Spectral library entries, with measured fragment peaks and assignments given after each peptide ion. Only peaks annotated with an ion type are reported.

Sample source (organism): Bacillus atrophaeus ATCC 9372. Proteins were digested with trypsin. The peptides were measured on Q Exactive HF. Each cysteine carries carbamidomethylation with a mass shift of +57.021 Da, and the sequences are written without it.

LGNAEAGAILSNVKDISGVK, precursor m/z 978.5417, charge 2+
243.109;16 <int GNA>
285.155;29 <b3>
328.195;17 <a4>
356.189;20 <b4>
390.236;22 <y4>
467.223;17 <b5-H2O>
485.237;15 <b5>
503.322;28 <y5>
556.266;24 <b6>
618.347;19 <y6>
667.305;35 <b8-NH3>
684.331;23 <b8>
746.432;19 <y7>
780.404;16 <b9-NH3>
797.410;18 <b9>
959.543;23 <y9>
970.028;22 <parent-NH3++>
1046.588;71 <y10>
1159.661;100 <y11>
1272.746;64 <y12>
1343.768;29 <y13>
1400.810;70 <y14>
1471.823;54 <y15>
1600.885;28 <y16>
1601.901;30 <y16 iso1>
Est. probability: 99%

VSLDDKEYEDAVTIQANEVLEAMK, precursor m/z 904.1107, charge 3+
187.107;20 <b2>
187.144;29 <int TI-CO>
201.123;11 <int SL>
215.140;15 <int TI>
242.150;14 <int IQ>
278.153;14 <y2>
282.180;10 <b3-H2O>
343.198;9 <int TIQ>
349.189;31 <y3>
478.233;30 <y4>
530.240;7 <b5>
557.779;16 <y10-H2O++>
591.316;39 <y5>
597.762;39 <b10++>
633.278;37 <b11++>
658.338;11 <b6>
690.385;26 <y6>
724.331;31 <b13-H2O++>
733.334;23 <b13++>
787.381;18 <b7>
801.412;8 <y7-H2O>
819.431;18 <y7>
933.471;64 <y8>
950.436;15 <b8>
987.471;8 <y9-NH3>
1004.506;100 <y9>
1079.474;27 <b9>
1114.539;10 <y10-H2O>
1115.541;44 <y10-NH3>
1132.564;86 <y10>
1194.516;26 <b10>
1245.645;33 <y11>
1265.552;55 <b11>
1329.652;10 <y12-NH3>
1346.693;48 <y12>
1364.622;28 <b12>
1447.660;25 <b13-H2O>
1465.675;11 <b13>
1578.737;8 <b14>
Est. probability: 99%

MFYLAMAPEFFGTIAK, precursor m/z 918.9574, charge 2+
129.102;6 <y1-H2O>
136.076;26 <Imm-Y>
147.112;5 <y1>
203.084;5 <int AM>
218.150;7 <y2>
227.103;7 <int PE>
249.159;10 <int YL-CO>
251.121;39 <a2>
277.155;12 <int YL>
279.116;63 <b2>
283.145;7 <int FY-CO>
311.138;9 <int FY>
316.170;6 <int LAM>
331.233;5 <y3>
348.192;16 <int YLA>
374.169;11 <int PEF>
424.224;13 <int FYL>
432.280;6 <y4>
442.180;51 <b3>
479.233;4 <int YLAM>
489.306;15 <y5>
495.261;10 <int FYLA>
521.241;5 <int PEFF>
555.262;7 <b4>
598.307;8 <a5>
626.304;14 <b5>
636.376;13 <y6>
679.307;7 <int PEFFGT>
783.446;13 <y7>
991.527;6 <y9-H2O>
1009.535;100 <y9>
1080.573;44 <y10>
1211.614;39 <y11>
1282.652;34 <y12>
1395.732;13 <y13>
Est. probability: 99%

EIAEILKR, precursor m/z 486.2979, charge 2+
84.045;5 <Imm-E-H2O>
84.081;13 <Imm-K-NH3>
86.097;29 <Imm-L/I>
102.055;16 <a1>
112.086;3 <Imm-R-NH3>
173.091;5 <int AE-CO>
175.118;30 <y1>
201.086;22 <int AE>
215.138;100 <a2>
225.122;9 <b2-H2O>
243.133;19 <b2>
265.193;4 <y4++>
286.183;2 <y2-NH3>
296.159;14 <b3-H2O>
303.213;14 <y2>
314.169;6 <b3>
320.712;11 <y5-H2O++>
329.713;7 <y5++>
365.234;28 <y6++>
416.297;35 <y3>
421.773;6 <y7++>
425.204;11 <b4-H2O>
477.292;46 <parent-H2O++>
529.382;38 <y4>
640.410;5 <y5-H2O>
658.423;27 <y5>
711.444;2 <y6-H2O>
729.459;70 <y6>
Est. probability: 99%